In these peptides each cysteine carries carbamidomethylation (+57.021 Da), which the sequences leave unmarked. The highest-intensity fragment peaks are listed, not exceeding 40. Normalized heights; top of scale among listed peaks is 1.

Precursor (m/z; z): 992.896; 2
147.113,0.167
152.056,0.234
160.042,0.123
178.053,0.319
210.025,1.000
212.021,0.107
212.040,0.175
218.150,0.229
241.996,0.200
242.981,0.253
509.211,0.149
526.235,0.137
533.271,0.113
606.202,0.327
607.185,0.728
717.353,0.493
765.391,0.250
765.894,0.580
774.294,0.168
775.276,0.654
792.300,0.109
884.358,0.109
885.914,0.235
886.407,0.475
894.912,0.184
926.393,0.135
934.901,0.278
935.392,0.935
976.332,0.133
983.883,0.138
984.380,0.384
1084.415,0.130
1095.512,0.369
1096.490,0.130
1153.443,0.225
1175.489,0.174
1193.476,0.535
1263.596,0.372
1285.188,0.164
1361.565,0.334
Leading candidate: unassigned

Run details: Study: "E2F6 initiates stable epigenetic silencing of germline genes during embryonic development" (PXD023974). The sample analysed here came from Mus musculus. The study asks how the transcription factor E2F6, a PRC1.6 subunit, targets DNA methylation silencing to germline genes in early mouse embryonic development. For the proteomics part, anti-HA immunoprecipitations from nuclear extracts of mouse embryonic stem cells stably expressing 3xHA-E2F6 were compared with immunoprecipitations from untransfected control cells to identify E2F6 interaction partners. Recorded on Q Exactive Plus.